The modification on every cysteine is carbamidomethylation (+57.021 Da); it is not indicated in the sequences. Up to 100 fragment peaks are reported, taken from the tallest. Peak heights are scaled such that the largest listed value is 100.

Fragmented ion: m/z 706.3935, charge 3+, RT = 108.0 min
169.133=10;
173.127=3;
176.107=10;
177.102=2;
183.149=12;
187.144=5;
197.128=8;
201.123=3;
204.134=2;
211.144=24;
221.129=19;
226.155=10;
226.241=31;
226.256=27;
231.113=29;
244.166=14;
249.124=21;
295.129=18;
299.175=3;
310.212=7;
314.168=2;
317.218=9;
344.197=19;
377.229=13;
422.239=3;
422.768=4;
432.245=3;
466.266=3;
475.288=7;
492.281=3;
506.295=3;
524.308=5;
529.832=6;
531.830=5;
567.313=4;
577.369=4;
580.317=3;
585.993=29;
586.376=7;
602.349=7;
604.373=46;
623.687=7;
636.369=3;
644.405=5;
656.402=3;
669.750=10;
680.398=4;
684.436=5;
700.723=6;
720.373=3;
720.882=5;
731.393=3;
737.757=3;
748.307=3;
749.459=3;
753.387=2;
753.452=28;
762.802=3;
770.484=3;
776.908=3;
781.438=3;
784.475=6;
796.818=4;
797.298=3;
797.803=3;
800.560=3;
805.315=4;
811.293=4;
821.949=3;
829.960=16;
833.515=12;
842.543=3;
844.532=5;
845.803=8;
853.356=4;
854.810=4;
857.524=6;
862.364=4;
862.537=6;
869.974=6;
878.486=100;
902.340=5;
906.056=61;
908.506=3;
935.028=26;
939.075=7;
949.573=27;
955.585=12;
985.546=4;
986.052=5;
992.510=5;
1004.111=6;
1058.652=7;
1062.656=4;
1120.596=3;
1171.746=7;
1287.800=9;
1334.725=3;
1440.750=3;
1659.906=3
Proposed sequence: FTLPPNLTLKNFEGLDLGK (confidence 99%)
Modifications: none | Chemical formula: C99H157N23O28 | Monoisotopic mass: 2116.1568 Da | Error: +0.9 ppm | Cleavages seen: 13 of 18
Peaks accounted for: y2+ 204.134 | a2+ 221.129 | b2-H2O+ 231.113 | b2+ 249.124 | y3+ 317.218 | b3-H2O+ 344.197 | int. LPPN 422.239 | y4+ 432.245 | y16+++ 585.993 | y6+ 602.349 | y17+++ 623.687 | int. PPNLTL 636.369 | p-NH3+++ 700.723 | y7+ 731.393 | y14++ 781.438 | y15++ 829.960 | y16-NH3++ 869.974 | y16++ 878.486 | y17++ 935.028 | y18++ 985.546 | y18++ 13C 986.052 | y9+ 992.510 | y10+ 1120.596 | y12+ 1334.725

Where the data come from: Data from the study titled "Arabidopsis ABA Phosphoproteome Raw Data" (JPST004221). The sample originates from Arabidopsis thaliana. The study tracks how the Arabidopsis phosphoproteome responds to abscisic acid over time in shoots and roots. Two-week-old wild-type Col-0 seedlings were treated with 50 µM ABA for 0, 15, 30 and 90 min, with three independent biological replicates per condition. Phosphopeptides enriched by HAMMOC (hydroxy acid-modified metal oxide chromatography); label-free quantification by data-dependent acquisition on a Q Exactive. Sample conditions: strain: Col-0; genotype: wild type; material: shoot; treatment: abscisic acid (ABA); dose: 50 µM; time: 90 min; extract: phosphopeptide enrichment (HAMMOC). The enzyme used for digestion was trypsin. These are HCD spectra acquired on Q Exactive.